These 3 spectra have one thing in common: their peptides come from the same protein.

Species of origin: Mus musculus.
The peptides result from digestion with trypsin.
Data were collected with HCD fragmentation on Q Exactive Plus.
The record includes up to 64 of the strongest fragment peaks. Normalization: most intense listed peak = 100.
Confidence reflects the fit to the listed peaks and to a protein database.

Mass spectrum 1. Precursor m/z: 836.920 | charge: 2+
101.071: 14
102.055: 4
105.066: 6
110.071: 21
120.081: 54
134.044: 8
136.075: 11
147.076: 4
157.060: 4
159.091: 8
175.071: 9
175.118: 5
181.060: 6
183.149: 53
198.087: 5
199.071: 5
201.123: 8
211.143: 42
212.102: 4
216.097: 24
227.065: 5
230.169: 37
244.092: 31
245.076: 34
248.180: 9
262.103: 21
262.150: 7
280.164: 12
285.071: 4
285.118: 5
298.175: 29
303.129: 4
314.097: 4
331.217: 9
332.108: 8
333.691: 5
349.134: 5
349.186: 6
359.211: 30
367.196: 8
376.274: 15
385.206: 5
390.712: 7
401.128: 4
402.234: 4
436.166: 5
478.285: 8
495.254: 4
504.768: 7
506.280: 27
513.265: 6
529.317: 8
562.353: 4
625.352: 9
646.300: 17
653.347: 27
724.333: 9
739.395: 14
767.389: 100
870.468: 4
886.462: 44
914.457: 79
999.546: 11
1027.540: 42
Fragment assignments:
y1 +D	134.044
y2 +Q	262.103
y3 +S	349.134
y4 +S	436.166
y6 +PL	646.300
b1 +(+229.16)-E	359.211
b2 +F	506.280
b3 +F	653.347
b4 +N	767.389
b5 +F	914.457
b6 +L	1027.540
y2-H2O	244.092
y2-NH3	245.076
y3-NH3	332.108
a1	331.217
a2	478.285
a3	625.352
a4	739.395
a5	886.462
a6	999.546
int SS-CO	147.076
int SS-H2O	157.060
int SS	175.071
int LP-CO	183.149
int SQ-H2O	198.087
int LS	201.123
int LP	211.143
int SQ	216.097
int PLS-H2O	280.164
int SSQ-H2O	285.118
int PLS	298.175
int SSQ	303.129
int PLSS	385.206
int PLSSQ	513.265
imm. Q	101.071
imm. E	102.055
imm. F	120.081
tag ion	230.169
Candidates, best first:
* (+229.16)-EFFNFLPLSSQD	very high, 99%

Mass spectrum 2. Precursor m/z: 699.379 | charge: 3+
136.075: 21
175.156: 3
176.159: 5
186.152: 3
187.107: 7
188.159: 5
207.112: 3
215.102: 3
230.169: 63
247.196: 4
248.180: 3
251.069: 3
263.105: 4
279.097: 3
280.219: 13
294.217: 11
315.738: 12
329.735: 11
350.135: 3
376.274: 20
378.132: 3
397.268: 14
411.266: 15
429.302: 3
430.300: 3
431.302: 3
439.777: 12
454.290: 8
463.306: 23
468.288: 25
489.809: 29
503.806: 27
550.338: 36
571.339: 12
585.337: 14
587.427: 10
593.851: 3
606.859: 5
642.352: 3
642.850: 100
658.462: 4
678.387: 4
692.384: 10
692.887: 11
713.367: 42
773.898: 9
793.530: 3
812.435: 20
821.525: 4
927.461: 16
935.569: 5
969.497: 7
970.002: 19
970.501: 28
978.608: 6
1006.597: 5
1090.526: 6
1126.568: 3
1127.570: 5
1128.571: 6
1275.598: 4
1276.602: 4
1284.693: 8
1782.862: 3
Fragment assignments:
y1 +K(+229.16)	376.274
y2 +S	463.306
y3 +S	550.338
y4 +M(+31.99)	713.367
y5 +V	812.435
y6 +D	927.461
y7 +Y	1090.526
y10 +GGA	1275.598
b1 +(+229.16)-K(+229.16)	587.427
b1++	294.217
b2 +A	658.462
b2++	329.735
b3 +Y	821.525
b3++	411.266
b4++ +G	439.777
b5 +G	935.569
b5++	468.288
b6 +A	1006.597
b6++	503.806
b7++ +Y	585.337
b8 +D	1284.693
b8++	642.850
b9++ +V	692.384
b10++ +M(+31.99)	773.898
a3	793.530
a6	978.608
int DV-CO	187.107
int DV	215.102
int M(+31.99)S	251.069
int VM(+31.99)	263.105
int YD	279.097
int AYD	350.135
int DVM(+31.99)	378.132
imm. Y	136.075
tag ion	230.169
b9++ iso1	692.887
y10 iso1	1276.602
Candidates, best first:
* (+229.16)-K(+229.16)AYGGAYDVM(+31.99)SSK(+229.16)	high, 90%

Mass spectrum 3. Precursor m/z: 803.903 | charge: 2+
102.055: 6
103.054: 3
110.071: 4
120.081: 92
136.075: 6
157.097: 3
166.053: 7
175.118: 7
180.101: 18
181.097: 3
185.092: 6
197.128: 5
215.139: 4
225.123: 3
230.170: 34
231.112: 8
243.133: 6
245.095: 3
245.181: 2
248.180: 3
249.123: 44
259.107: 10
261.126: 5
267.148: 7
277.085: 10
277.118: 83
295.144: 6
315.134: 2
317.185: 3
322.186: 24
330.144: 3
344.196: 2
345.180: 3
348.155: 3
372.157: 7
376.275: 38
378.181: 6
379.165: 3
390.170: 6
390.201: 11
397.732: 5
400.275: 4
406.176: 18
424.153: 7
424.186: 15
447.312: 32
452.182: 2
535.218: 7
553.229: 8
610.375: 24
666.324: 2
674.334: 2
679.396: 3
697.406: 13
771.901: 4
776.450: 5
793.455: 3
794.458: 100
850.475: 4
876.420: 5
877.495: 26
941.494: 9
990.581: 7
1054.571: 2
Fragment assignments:
y1 +K(+229.16)	376.275
y2 +A	447.312
y3 +Y	610.375
y4 +S	697.406
y5 +P	794.458
y5++	397.732
y6 +M(+15.99)	941.494
y7 +I	1054.571
b2 +EF	277.118
b3 +F	424.186
b4 +E	553.229
y4-H2O	679.396
y5-H2O	776.450
y6-CH4SO	877.495
y7-CH4SO	990.581
b2-H2O	259.107
b3-H2O	406.176
b4-H2O	535.218
a1	102.055
a2	249.123
precursor-CH4SO++	771.901
int PS-CO	157.097
int PS	185.092
int EI-CO	215.139
int EI-H2O	225.123
int EI	243.133
int M(+15.99)P	245.095
int IM(+15.99)	261.126
int FF-CO	267.148
int FF	295.144
int PSY-H2O	330.144
int PSY	348.155
int EIM(+15.99)-H2O	372.157
int EIM(+15.99)	390.170
int FEI	390.201
imm. F	120.081
imm. Y	136.075
tag ion	230.170
Candidates, best first:
* EFFEIM(+15.99)PSYAK(+229.16)	very high, 99%

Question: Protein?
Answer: Propionyl-CoA carboxylase beta chain, mitochondrial (Pccb, Q99MN9).

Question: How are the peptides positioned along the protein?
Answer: EFFNFLPLSSQD (275-286), EFFEIMPSYAK (330-340), KAYGGAYDVMSSK (435-447).

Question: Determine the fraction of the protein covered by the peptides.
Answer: 36 of 541 residues (7%).